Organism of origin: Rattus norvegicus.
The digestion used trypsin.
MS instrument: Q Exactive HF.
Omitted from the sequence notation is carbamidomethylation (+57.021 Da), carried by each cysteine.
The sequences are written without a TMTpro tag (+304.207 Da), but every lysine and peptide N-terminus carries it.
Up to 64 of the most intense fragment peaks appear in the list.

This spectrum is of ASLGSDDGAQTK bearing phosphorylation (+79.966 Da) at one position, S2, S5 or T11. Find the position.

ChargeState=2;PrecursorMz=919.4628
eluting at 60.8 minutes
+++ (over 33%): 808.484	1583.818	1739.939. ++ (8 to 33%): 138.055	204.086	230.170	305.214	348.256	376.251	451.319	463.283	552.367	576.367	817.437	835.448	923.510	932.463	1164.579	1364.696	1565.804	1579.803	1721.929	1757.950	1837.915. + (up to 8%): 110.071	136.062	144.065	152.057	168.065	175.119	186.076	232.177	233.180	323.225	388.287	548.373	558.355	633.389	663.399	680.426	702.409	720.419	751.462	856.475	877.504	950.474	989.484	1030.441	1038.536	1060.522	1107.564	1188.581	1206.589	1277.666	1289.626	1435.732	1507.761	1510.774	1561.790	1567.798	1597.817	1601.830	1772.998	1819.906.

The ion evidence from b2 at 463.283, b3 at 576.367 and b4 at 633.389 matches a modified S5 and not a modification on S2. Checked against y2 at 552.367, y5 at 808.484 and y6 at 923.510: S5 fits, no fit for T11. S5 carries the modification: ASLGS(+79.97)DDGAQTK.

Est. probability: 0.99
Assigned peaks:
| m/z | ion |
|---|---|
| 808.48 | y5 |
| 932.46 | b7-H3PO4 |
| 923.51 | y6 |
| 376.25 | b1 |
| 451.32 | y1 |
| 348.26 | a1 |
| 817.44 | b6-H3PO4 |
| 1837.92 | prec |
| 305.21 | intact tag |
| 552.37 | y2 |
| 463.28 | b2 |
| 1164.58 | y9-H3PO4 |
| 576.37 | b3 |
| 1364.70 | y11-H3PO4 |
| 680.43 | y3 |
| 702.41 | b5-H3PO4 |
| 1188.58 | b10-H3PO4 |
| 633.39 | b4 |
| 1030.44 | b7 |
| 1038.54 | y7 |
| 1060.52 | b9-H3PO4 |
| 548.37 | a3 |
| 1107.56 | y8-H3PO4 |
| 751.46 | y4 |
| 1277.67 | y10-H3PO4 |
| 663.40 | y3-NH3 |
| 1289.63 | b11-H3PO4 |
| 558.36 | b3-H2O |
| 989.48 | b8-H3PO4 |